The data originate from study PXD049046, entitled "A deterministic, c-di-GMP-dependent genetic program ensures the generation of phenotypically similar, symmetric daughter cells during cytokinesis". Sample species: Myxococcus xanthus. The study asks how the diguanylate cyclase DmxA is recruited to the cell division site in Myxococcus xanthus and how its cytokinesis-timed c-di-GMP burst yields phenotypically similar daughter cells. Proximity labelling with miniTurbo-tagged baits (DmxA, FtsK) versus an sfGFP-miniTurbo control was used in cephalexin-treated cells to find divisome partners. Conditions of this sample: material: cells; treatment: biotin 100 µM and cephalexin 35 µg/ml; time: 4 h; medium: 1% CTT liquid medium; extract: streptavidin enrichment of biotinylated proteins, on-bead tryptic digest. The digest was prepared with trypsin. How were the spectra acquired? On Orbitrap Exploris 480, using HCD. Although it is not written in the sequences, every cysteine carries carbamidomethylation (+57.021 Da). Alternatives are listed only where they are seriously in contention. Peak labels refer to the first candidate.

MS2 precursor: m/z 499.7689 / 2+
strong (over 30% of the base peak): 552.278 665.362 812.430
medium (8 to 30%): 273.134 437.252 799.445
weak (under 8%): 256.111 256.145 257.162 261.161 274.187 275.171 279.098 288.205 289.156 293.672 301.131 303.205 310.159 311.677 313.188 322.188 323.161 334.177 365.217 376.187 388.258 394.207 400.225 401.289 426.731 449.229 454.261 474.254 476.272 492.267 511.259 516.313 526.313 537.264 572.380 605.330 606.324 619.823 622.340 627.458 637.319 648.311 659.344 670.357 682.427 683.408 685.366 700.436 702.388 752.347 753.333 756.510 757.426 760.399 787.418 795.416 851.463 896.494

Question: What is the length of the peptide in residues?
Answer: 8 residues in total.

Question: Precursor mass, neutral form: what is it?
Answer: Computed: 997.523 Da. Method: (m/z − 1.00728) × 2.

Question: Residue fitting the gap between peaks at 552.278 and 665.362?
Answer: The gap equals 113.084 and corresponds to leucine or isoleucine (L/I), which has a residue mass of 113.084.

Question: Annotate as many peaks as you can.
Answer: y6 (812.43), y4 (552.28), y5 (665.36), y3 (437.25), internal-FL (261.16), b3 (334.18), internal-FLD (376.19), y2 (274.19), y2-NH3 (257.16), internal-DY (279.10)

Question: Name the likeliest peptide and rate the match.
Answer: SVFLDYVR
ID confidence: very strong